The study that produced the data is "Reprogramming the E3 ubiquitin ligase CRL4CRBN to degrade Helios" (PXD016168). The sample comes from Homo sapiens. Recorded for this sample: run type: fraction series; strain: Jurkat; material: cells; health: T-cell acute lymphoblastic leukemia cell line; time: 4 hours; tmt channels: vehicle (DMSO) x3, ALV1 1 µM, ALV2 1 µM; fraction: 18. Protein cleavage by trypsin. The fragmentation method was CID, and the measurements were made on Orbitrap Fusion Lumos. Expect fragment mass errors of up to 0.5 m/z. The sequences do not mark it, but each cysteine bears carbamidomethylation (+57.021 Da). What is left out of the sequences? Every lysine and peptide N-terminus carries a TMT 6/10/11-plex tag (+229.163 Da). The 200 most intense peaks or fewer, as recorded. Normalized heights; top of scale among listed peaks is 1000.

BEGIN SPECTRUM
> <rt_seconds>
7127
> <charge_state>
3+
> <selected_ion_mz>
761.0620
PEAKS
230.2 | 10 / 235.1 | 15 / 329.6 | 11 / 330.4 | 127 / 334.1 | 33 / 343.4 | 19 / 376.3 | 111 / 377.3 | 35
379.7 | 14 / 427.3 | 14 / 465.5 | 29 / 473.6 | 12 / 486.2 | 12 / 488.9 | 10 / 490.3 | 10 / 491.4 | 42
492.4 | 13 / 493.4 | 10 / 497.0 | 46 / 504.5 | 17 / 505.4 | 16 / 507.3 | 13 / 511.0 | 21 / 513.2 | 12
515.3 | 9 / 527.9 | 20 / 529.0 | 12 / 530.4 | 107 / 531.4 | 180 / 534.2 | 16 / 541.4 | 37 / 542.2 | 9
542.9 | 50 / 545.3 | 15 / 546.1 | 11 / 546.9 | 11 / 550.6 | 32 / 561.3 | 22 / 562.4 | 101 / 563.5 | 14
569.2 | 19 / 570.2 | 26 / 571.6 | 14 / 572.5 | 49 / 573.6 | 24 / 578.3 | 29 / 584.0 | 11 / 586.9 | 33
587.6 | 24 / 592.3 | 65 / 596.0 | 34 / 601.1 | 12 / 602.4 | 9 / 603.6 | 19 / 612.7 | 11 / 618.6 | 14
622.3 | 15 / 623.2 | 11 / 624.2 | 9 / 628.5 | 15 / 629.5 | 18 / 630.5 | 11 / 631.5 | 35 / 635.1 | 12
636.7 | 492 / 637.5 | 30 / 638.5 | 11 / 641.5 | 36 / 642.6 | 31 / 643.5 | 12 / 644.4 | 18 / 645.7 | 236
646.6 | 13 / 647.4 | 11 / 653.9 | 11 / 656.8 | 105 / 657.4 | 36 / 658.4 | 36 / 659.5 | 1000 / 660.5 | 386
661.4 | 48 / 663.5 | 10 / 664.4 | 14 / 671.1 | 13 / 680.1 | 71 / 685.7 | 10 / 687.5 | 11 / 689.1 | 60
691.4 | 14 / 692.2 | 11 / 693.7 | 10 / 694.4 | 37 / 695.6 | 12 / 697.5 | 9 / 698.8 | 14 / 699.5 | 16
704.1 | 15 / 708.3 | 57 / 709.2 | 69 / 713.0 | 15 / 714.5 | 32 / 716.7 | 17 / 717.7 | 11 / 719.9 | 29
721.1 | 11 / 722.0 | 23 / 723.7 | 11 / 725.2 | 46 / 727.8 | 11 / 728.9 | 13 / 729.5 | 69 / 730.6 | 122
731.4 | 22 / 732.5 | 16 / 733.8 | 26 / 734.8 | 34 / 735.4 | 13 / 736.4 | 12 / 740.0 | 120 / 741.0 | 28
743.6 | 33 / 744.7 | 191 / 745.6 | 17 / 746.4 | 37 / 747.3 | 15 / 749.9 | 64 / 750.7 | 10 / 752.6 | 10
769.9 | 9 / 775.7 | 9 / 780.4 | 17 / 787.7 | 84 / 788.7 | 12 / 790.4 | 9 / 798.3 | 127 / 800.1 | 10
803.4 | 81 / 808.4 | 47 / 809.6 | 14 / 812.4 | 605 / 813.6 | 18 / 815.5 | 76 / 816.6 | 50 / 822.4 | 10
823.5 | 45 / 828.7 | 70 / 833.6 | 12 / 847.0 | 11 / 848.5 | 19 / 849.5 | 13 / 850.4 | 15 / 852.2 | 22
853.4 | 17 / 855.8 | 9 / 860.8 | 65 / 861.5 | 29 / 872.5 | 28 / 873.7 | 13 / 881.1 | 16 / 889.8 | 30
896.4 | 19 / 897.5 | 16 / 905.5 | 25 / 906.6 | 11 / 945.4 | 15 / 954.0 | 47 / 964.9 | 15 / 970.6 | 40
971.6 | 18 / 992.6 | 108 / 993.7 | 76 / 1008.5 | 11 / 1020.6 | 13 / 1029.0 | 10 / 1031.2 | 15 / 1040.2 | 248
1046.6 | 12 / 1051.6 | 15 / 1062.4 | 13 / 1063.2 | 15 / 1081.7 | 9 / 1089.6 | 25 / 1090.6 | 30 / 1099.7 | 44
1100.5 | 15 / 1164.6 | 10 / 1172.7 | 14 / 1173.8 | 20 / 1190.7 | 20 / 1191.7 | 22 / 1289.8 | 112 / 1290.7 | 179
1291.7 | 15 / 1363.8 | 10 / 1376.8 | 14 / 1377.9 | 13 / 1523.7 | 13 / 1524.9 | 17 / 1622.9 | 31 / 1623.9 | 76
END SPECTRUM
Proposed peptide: LTGAGWGGCTVSM(ox)VPADK - almost certain, 99%
Mods: oxidation on M13
Chemical formula: C93[13C]8H163N23[15N]2O30S2
Error: -0.3 ppm
Backbone bonds with an ion: 11 of 17
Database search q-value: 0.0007
Taxon: Homo sapiens
Observed mass: 2280.164 Da
Residues the ladder does not order: L1-A4, G5-W6, G8-C9, M13-V14
Fragment annotation: 376.3 y1; 491.4 y2; 562.4 y3; 659.5 y4; 330.4 y4²⁺; 905.5 y6; 992.6 y7; 572.5 b4; 815.5 b6; 872.5 b7; 1089.6 b9; 596.0 b10²⁺; 1289.8 b11; 645.7 b11²⁺; 1622.9 b14; 812.4 b14²⁺; 641.5 y4-H2O; 636.7 b11-H2O²⁺; 377.3 y1 13C; 492.4 y2 13C; 563.5 y3 13C; 573.6 b4 13C; 660.5 y4 13C; 816.6 b6 13C; 873.7 b7 13C; 906.6 y6 13C; 993.7 y7 13C